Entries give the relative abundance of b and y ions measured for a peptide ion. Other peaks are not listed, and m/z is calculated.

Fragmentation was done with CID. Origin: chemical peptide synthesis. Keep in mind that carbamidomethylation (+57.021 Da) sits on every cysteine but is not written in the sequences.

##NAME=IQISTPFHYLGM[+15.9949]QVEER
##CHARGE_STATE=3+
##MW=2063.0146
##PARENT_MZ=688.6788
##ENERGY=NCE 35
#mass  norm. int.  Annotation
242.150  100  b2
266.640  2  y4 2+
304.162  9  y2
355.234  43  b3
404.187  4  y6 2+
432.698  6  y7 2+
433.204  25  y3
442.266  9  b4
462.751  6  b8 2+
489.240  2  y8 2+
532.273  13  y4
543.314  10  b5
544.282  15  b9 2+
570.771  10  y9 2+
600.824  63  b10 2+
629.335  13  b11 2+
639.301  21  y10 2+
640.366  7  b6
660.331  23  y5
702.853  1  b12 2+
712.835  5  y11 2+
766.882  13  b13 2+
787.435  2  b7
807.367  16  y6
864.388  41  y7
880.937  15  b15 2+
924.494  4  b8
945.459  11  b16 2+
977.472  22  y8
1087.557  6  b9
1140.535  9  y9
1200.641  4  b10
1257.663  2  b11
1277.594  2  y10
1404.698  1  b12
1424.663  1  y11
1521.715  1  y12
1709.795  1  y14

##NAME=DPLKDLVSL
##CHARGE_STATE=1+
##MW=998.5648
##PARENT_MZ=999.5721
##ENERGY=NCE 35
#mass  norm. int.  Annotation
326.171  6  b3
431.286  1  y4
454.266  11  b4
569.293  8  b5
674.408  9  y6
682.377  18  b6
781.445  100  b7
787.492  5  y7
868.477  38  b8
884.545  69  y8

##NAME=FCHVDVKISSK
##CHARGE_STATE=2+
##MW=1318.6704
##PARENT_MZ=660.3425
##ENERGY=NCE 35
#mass  norm. int.  Annotation
234.145  3  y2
308.106  9  b2
321.177  13  y3
330.134  1  b5 2+
331.216  1  y6 2+
379.668  1  b6 2+
434.261  13  y4
438.263  2  y8 2+
443.716  1  b7 2+
445.165  25  b3
500.258  5  b8 2+
506.793  100  y9 2+
544.234  22  b4
562.356  13  y5
586.808  32  y10 2+
587.290  32  b10 2+
758.329  25  b6
776.451  45  y7
875.520  36  y8
886.424  5  b7
999.508  12  b8
1012.579  46  y9
1086.540  5  b9
1172.609  2  y10
1173.572  5  b10

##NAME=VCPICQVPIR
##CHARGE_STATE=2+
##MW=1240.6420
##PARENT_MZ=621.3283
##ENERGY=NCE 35
#mass  norm. int.  Annotation
175.119  1  y1
260.106  24  b2
288.203  1  y2
306.695  1  y5 2+
357.159  2  b3
385.256  10  y3
443.252  2  y7 2+
470.243  9  b4
484.324  5  y4
491.779  53  y8 2+
571.794  8  y9 2+
612.383  100  y5
630.274  2  b5
758.332  3  b6
772.413  8  y6
857.401  7  b7
885.497  10  y7
954.454  1  b8
982.550  67  y8
1067.538  4  b9

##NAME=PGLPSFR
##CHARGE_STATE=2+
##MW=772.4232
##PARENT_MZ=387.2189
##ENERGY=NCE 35
#mass  norm. int.  Annotation
155.081  29  b2
175.119  2  y1
253.640  1  y4 2+
268.166  39  b3
310.182  4  y5 2+
322.187  1  y2
365.218  2  b4
409.219  2  y3
452.250  1  b5
506.272  100  y4
599.319  1  b6
619.356  10  y5
676.378  13  y6

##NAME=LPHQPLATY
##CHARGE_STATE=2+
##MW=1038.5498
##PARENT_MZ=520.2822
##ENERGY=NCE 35
#mass  norm. int.  Annotation
182.081  40  y1
211.144  2  b2
238.634  1  b4 2+
283.129  70  y2
287.161  1  b5 2+
343.703  1  b6 2+
348.203  7  b3
354.166  12  y3
379.221  2  b7 2+
429.745  38  b8 2+
463.740  5  y8 2+
467.250  2  y4
476.262  33  b4
564.303  29  y5
573.314  5  b5
686.398  41  b6
692.361  5  y6
757.436  100  b7
829.420  1  y7
858.483  66  b8
926.473  1  y8

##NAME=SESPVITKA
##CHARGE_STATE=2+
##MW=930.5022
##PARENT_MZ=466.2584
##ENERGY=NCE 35
#mass  norm. int.  Annotation
216.644  1  y4 2+
217.082  52  b2
218.150  13  y2
266.179  1  y5 2+
304.114  20  b3
314.705  4  y6 2+
319.198  17  y3
358.221  21  y7 2+
401.167  1  b4
421.735  16  b8 2+
422.742  1  y8 2+
432.282  9  y4
500.235  6  b5
531.350  3  y5
613.319  17  b6
628.403  40  y6
714.367  15  b7
715.435  100  y7
842.462  1  b8
844.477  1  y8

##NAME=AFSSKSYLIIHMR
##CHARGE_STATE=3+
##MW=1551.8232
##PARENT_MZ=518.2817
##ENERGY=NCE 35
#mass  norm. int.  Annotation
175.119  4  y1
219.113  8  b2
222.113  7  y3 2+
261.140  2  b5 2+
278.655  12  y4 2+
306.145  12  b3
306.159  12  y2
335.197  6  y5 2+
393.177  2  b4
443.218  51  y3
473.271  28  y7 2+
499.271  22  b9 2+
521.272  1  b5
556.302  51  y4
580.834  8  y9 2+
608.304  2  b6
624.343  22  b11 2+
624.350  22  y10 2+
667.866  100  y11 2+
669.386  45  y5
689.863  4  b12 2+
741.400  7  y12 2+
771.367  8  b7
782.471  4  y6
884.451  22  b8
945.534  1  y7
997.535  14  b9
1032.566  2  y8
1110.619  2  b10

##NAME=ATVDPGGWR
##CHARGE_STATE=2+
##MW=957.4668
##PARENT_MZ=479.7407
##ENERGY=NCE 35
#mass  norm. int.  Annotation
173.092  17  b2
175.119  1  y1
238.124  1  y4 2+
272.160  2  b3
286.651  23  y5 2+
344.164  2  y6 2+
361.198  1  y2
387.187  49  b4
393.698  23  y7 2+
418.220  2  y3
444.222  5  y8 2+
475.241  2  y4
484.240  1  b5
541.262  1  b6
572.294  100  y5
598.283  1  b7
687.321  57  y6
784.362  2  b8
786.389  49  y7
887.437  1  y8

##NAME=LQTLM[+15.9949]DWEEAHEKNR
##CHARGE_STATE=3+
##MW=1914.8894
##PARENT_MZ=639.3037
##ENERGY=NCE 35
#mass  norm. int.  Annotation
209.132  1  y3 2+
242.150  6  b2
289.162  1  y2
342.183  1  y5 2+
343.198  2  b3
377.701  2  y6 2+
417.257  2  y3
442.223  2  y7 2+
456.282  1  b4
546.299  4  y4
599.784  7  y9 2+
657.297  4  y10 2+
683.358  2  y5
685.806  1  b11 2+
718.344  1  b6
730.815  8  y11 2+
750.327  1  b12 2+
754.395  1  y6
787.357  21  y12 2+
814.375  1  b13 2+
837.881  100  y13 2+
871.396  1  b14 2+
883.438  1  y7
904.423  1  b7
1012.481  1  y8
1033.466  1  b8
1162.509  1  b9
1198.560  1  y9
1233.546  1  b10
1313.587  1  y10

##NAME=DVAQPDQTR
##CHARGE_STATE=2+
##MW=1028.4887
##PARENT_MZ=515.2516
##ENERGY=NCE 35
#mass  norm. int.  Annotation
175.119  2  y1
215.103  20  b2
260.130  1  y4 2+
276.167  2  y2
286.140  15  b3
308.656  1  y5 2+
372.685  6  y6 2+
404.225  1  y3
408.204  21  y7 2+
414.198  36  b4
457.738  1  y8 2+
519.252  1  y4
616.305  100  y5
626.278  1  b6
744.363  9  y6
754.337  2  b7
815.401  11  y7
855.384  2  b8

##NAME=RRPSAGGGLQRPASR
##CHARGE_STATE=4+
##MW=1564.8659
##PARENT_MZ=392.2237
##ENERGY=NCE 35
#mass  norm. int.  Annotation
137.426  1  b3 3+
157.108  8  b2 2+
166.436  1  b4 3+
167.098  2  y3 2+
175.119  21  y1
190.115  1  b5 3+
196.119  1  y5 3+
205.635  2  b3 2+
209.122  2  b6 3+
215.624  15  y4 2+
228.130  3  b7 3+
247.137  1  b8 3+
249.151  3  b4 2+
262.151  12  y2
276.500  5  y7 3+
284.669  3  b5 2+
293.675  7  y5 2+
313.180  8  b6 2+
313.210  8  b2
327.518  3  b10 3+
333.188  12  y3
333.521  12  y10 3+
341.691  4  b7 2+
357.200  16  y11 3+
357.704  25  y6 2+
370.202  80  b8 2+
379.551  97  b11 3+
386.211  14  y12 3+
410.262  4  b3
411.902  8  b12 3+
414.246  9  y7 2+
418.562  19  y13 3+
426.744  56  b9 2+
430.241  100  y4
435.581  36  b13 3+
442.757  25  y8 2+
464.592  23  b14 3+
470.596  57  y14 3+
471.267  45  y9 2+
490.773  31  b10 2+
497.294  30  b4
499.778  94  y10 2+
535.297  36  y11 2+
568.331  1  b5
568.823  1  b11 2+
578.813  11  y12 2+
586.342  1  y5
617.350  1  b12 2+
625.353  1  b6
627.339  31  y13 2+
652.868  2  b13 2+
682.374  2  b7
696.384  1  b14 2+
705.390  1  y14 2+
714.401  1  y6
739.396  2  b8
827.485  1  y7
852.480  1  b9
884.506  1  y8
941.528  1  y9
980.538  1  b10

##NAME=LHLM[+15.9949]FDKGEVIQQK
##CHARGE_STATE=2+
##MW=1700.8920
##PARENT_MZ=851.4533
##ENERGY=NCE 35
#mass  norm. int.  Annotation
251.150  14  b2
275.171  12  y2
364.234  30  b3
401.227  22  y7 2+
403.230  12  y3
451.234  2  b7 2+
465.274  1  y8 2+
511.270  11  b4
516.314  30  y4
544.266  5  b9 2+
593.800  8  b10 2+
596.322  5  y10 2+
615.382  34  y5
650.342  5  b11 2+
658.338  20  b5
714.371  12  b12 2+
726.382  83  y12 2+
744.425  41  y6
773.365  75  b6
778.401  70  b13 2+
794.911  76  y13 2+
801.446  100  y7
901.460  17  b7
929.541  73  y8
958.482  3  b8
1044.568  28  y9
1087.524  21  b9
1186.593  34  b10
1191.637  31  y10
1299.677  51  b11
1338.672  21  y11
1427.735  34  b12
1451.756  28  y12
1555.794  15  b13